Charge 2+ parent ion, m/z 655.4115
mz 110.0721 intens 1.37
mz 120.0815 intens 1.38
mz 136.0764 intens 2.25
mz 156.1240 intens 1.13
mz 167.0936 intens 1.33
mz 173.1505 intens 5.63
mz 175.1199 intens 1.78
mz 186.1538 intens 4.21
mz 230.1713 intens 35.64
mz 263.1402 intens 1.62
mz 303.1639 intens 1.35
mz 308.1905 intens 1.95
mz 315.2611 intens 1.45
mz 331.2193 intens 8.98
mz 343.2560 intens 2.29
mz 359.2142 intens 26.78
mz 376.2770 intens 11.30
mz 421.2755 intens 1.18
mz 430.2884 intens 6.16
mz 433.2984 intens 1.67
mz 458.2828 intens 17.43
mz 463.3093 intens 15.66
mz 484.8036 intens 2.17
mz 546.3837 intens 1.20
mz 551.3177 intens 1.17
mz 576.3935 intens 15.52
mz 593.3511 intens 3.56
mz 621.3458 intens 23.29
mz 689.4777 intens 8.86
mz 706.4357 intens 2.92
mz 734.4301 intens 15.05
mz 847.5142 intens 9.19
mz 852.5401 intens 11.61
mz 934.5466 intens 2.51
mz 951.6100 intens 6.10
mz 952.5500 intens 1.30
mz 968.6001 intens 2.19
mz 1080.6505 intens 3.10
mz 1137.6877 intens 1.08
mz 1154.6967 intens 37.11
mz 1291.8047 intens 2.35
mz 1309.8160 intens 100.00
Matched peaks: {"y1": 376.28, "y2": 463.31, "y3": 576.39, "y4": 689.48, "b3": 621.35, "b4": 734.43, "b5": 847.51, "b6": 934.55, "a3": 593.35, "a4": 706.44, "precursor": 1309.82, "Imm-Y": 136.08, "whole tag": 230.17}
Best hit: [TMT6plex]-YVELISK[TMT6plex]
Estimated confidence: high
Could also be: -
Chemical formula: C56[13C]8H106N10[15N]2O16
Precursor error: +2.0 ppm
Cleavages seen: 4 of 6
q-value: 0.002
From protein: Methyl-accepting chemotaxis protein (H16_B0233, Q0K4P0)
Protein positions: 133-139
Protein's organism: Cupriavidus necator
Precursor neutral mass: 1308.808 Da
Residues the ladder does not order: Y1-E3

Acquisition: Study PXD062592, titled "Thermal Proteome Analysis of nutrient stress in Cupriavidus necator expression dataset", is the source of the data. Organism: Cupriavidus necator H16. Recorded for this sample: strain: H16; material: cells. Digestion of the proteins employed trypsin. The measurements were made on Q Exactive. Peaks come from MaxQuant's processed lists, in which most multiply charged fragments are given as 1+.